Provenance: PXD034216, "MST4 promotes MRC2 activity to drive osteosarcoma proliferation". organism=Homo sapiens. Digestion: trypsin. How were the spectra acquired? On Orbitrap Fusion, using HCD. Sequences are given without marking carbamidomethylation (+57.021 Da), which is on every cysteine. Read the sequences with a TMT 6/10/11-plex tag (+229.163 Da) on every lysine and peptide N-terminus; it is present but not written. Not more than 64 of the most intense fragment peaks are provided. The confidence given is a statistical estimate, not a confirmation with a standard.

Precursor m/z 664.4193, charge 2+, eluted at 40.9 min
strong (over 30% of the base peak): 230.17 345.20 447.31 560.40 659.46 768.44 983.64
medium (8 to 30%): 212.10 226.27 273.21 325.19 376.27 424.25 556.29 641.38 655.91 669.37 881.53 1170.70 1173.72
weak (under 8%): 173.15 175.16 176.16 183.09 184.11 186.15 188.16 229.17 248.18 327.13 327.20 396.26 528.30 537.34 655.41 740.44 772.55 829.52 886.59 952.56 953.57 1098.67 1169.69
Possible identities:
  DPNIVIAK (99%)
Calculated monoisotopic mass: 1326.8277 Da
Share of listed intensity explained: 83%
Precursor neutral mass: 1326.824 Da
Order not shown by the fragments: none
Fragment annotation:
mz,ion
376.27,y1
447.31,y2
560.40,y3
659.46,y4
772.55,y5
886.59,y6
983.64,y7
345.20,b1
556.29,b3
669.37,b4
768.44,b5
881.53,b6
952.56,b7
528.30,a3
641.38,a4
740.44,a5
655.41,precursor-H2O 2+
655.91,precursor-NH3 2+
184.11,internal PN-CO
212.10,internal PN
325.19,internal PNI
327.20,internal NIV
424.25,internal PNIV
537.34,internal PNIVI
230.17,tag ion